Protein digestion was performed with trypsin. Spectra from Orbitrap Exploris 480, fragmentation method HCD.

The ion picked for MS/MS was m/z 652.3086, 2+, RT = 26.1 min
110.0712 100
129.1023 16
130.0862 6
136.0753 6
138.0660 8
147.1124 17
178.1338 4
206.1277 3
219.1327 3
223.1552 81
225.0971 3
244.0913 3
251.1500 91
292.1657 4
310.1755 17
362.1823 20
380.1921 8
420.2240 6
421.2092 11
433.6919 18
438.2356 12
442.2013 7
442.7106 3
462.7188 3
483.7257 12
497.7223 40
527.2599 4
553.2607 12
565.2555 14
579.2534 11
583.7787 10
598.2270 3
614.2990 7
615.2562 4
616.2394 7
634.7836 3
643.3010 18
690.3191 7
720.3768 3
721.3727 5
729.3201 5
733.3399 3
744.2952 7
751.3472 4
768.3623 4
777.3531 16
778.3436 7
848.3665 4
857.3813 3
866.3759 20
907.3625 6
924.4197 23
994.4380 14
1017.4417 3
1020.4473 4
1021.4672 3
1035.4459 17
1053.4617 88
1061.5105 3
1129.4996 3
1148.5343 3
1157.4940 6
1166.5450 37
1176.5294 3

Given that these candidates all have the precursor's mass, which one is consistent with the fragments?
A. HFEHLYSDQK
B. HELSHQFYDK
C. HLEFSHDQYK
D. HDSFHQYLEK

Answer: C (HLEFSHDQYK). Matching b and y ions: 5 for A, 8 for B, 20 for C and 5 for D.

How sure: 99%
Fragment ions:
| m/z | ion |
|---|---|
| 110.0712 | imm. H |
| 251.1500 | b2 |
| 1053.4617 | y8 |
| 223.1552 | a2 |
| 497.7223 | b8(2+) |
| 1166.5450 | y9 |
| 924.4197 | y7 |
| 866.3759 | b7 |
| 362.1823 | b3-H2O |
| 433.6919 | b7(2+) |
| 643.3010 | prec-H2O(2+) |
| 310.1755 | y2 |
| 147.1124 | y1 |
| 1035.4459 | y8-H2O |
| 777.3531 | y6 |
| 129.1023 | y1-H2O |
| 994.4380 | b8 |
| 553.2607 | y4 |
| 438.2356 | y3 |
| 579.2534 | b9(2+) |
| 421.2092 | y3-NH3 |
| 583.7787 | y9(2+) |
| 380.1921 | b3 |
| 690.3191 | y5 |
| 420.2240 | y3-H2O |
| 136.0753 | imm. Y |
| 1157.4940 | b9 |
| 130.0862 | y1-NH3 |
| 292.1657 | y2-H2O |
| 751.3472 | b6 |
| 848.3665 | b7-H2O |
| 527.2599 | b4 |
| 225.0971 | internal SH |
| 1129.4996 | a9 |
| 1148.5343 | y9-H2O |
| 244.0913 | internal DQ |
| 733.3399 | b6-H2O |